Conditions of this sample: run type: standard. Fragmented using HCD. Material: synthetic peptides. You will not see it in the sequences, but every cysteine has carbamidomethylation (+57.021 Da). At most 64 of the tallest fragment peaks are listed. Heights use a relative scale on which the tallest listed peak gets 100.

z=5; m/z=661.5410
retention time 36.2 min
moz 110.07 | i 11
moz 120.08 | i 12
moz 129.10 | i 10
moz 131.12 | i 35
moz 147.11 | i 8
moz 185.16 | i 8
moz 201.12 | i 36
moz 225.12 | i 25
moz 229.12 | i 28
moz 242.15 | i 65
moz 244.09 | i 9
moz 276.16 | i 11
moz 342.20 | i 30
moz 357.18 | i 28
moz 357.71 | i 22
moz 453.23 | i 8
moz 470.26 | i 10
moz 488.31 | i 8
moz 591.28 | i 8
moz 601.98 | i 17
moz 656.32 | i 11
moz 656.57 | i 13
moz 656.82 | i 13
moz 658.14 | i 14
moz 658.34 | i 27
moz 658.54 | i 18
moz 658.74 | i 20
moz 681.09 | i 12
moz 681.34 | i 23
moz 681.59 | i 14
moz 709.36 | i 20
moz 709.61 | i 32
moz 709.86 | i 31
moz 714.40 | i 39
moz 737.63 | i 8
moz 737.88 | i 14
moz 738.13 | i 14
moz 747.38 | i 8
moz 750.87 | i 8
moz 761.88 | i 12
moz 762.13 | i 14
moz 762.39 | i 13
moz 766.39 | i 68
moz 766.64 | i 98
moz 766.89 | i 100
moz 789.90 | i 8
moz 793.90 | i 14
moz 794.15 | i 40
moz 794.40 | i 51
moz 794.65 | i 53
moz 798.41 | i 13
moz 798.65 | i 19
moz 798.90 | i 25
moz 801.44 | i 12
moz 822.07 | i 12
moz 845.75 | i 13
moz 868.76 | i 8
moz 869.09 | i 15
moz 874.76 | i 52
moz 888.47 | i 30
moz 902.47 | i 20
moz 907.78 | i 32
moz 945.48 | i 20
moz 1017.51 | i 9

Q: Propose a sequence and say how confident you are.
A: LQDILVSASHSPDHPVVKSEFESSPELVEK 0.99

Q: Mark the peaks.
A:
Imm-H 110.07
Imm-F 120.08
y1-H2O 129.10
y1 147.11
b2-NH3 225.12
b2 242.15
y2 276.16
internal-DIL 342.20
b3 357.18
y6^2 357.71
b4-NH3 453.23
b4 470.26
y4 488.31
y16^3 601.98
parent-NH3^5 658.14
parent-NH3^5 13C 658.34
parent-NH3^5 13C2 658.54
parent-NH3^5 13C3 658.74
y6 714.40
y20^3 747.38
b14^2 750.87
y7 801.44
y22^3 822.07
y23^3 845.75
y24^3 874.76
y8 888.47
y16^2 902.47
y25^3 907.78
y26^3 945.48
y9 1017.51

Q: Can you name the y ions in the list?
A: y1, y2, y4, y6, y7, y8, y9, y16, y20, y22, y23, y24, y25 and y26.

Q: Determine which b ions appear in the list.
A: b2, b3, b4 and b14.

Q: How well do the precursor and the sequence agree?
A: A theoretical m/z of 661.5407 puts the error at +0.5 ppm.

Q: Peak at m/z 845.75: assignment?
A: It is y23^3 at m/z 845.75: the last 23 residues (ASHSPDHPVVKSEFESSPELVEK), charge 3+.